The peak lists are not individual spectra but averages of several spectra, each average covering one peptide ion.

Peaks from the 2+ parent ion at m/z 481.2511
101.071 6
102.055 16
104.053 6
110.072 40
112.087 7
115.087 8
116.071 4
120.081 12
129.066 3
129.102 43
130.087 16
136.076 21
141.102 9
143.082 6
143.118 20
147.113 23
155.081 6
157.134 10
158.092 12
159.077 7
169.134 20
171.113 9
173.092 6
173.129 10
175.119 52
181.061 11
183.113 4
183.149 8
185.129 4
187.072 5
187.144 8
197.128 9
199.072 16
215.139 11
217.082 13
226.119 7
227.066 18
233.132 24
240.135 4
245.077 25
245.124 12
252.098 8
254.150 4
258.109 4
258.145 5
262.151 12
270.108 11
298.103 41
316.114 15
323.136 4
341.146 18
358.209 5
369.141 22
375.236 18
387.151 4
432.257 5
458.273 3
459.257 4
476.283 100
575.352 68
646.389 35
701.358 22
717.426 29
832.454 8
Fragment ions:
175.12 → y1
262.15 → y2
375.24 → y3
476.28 → y4
575.35 → y5
646.39 → y6
717.43 → y7
832.45 → y8
245.08 → b2
316.11 → b3
387.15 → b4
158.09 → y1-NH3
245.12 → y2-NH3
358.21 → y3-NH3
458.27 → y4-H2O
459.26 → y4-NH3
227.07 → b2-H2O
298.10 → b3-H2O
369.14 → b4-H2O
102.06 → a1
217.08 → a2
115.09 → AA-CO internal
143.08 → AA internal
143.12 → AV-CO internal
159.08 → DA-CO internal
171.11 → AV internal
187.07 → DA internal
187.14 → TL-CO internal
197.13 → TL-H2O internal
215.14 → TL internal
258.11 → DAA internal
112.09 → immonium R-NH3
Likeliest peptide: EDAAVTLSR (confidence 0.99)
Mods: none; Bonds covered: 8 of 8

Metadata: The sample was sourced from Escherichia coli. The data were collected using HCD fragmentation.